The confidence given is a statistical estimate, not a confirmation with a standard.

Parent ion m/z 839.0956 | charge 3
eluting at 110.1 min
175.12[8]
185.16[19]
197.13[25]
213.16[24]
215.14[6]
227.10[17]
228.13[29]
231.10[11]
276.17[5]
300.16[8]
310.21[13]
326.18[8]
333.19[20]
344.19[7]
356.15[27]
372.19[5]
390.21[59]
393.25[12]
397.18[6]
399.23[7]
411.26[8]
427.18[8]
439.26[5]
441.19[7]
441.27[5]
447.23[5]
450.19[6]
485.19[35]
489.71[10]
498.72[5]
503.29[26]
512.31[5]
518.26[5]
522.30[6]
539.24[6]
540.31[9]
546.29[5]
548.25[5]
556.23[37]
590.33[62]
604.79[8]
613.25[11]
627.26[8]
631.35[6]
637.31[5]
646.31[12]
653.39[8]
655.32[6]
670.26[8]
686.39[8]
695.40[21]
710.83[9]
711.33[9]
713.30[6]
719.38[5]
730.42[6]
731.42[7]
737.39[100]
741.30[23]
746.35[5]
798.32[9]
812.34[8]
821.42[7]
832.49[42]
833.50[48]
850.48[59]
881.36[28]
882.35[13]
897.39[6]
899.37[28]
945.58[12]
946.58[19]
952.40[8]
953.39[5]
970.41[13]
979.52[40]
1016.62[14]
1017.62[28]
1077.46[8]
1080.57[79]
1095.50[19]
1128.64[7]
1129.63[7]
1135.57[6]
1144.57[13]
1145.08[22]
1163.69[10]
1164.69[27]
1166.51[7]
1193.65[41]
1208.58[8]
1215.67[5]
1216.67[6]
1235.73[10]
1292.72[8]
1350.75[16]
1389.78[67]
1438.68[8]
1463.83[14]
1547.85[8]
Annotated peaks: {"175.12": "y1", "185.16": "VI-CO internal", "197.13": "PV internal", "213.16": "VI internal", "215.14": "IT internal", "227.10": "PE internal", "228.13": "b2", "231.10": "TE internal", "276.17": "y2", "310.21": "PVI internal", "333.19": "y3", "356.15": "PEE internal", "390.21": "y4", "411.26": "TPVI internal", "427.18": "APEE internal", "485.19": "PEEE internal", "503.29": "y5", "556.23": "PEEEA internal", "590.33": "y6", "613.25": "PEEEAG internal", "653.39": "PVITEI internal", "686.39": "y13-H2O^2+", "695.40": "y13^2+", "719.38": "y7-H2O", "737.39": "y7", "850.48": "y8", "897.39": "b9", "979.52": "y9", "1080.57": "y10", "1135.57": "y23-H2O^2+", "1144.57": "y23^2+", "1145.08": "y23^2+ isotope", "1193.65": "y11", "1292.72": "y12", "1389.78": "y13", "1547.85": "y15"}
Likeliest peptide: (+43.01)-LAPEEEAGGAGTPVITEIFSLGGTR [99%]
Modifications: carbamylation on the N-terminus
Elemental formula: C109H175N29O39
Mass error: +1.9 ppm
Intensity explained: 58%
Backbone bonds with an ion: 16 of 24
Observed mass: 2514.265 Da

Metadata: The sample material stems from Homo sapiens. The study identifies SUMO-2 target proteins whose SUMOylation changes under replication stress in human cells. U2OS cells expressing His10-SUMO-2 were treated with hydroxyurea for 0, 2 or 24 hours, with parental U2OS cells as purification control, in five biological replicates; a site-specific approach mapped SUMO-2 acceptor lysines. Recorded for this sample: strain: U2OS; treatment: hydroxyurea; time: 24 h; extract: His10-SUMO-2 conjugate purification (denaturing). The digestion used trypsin. For these spectra the fragmentation method was HCD.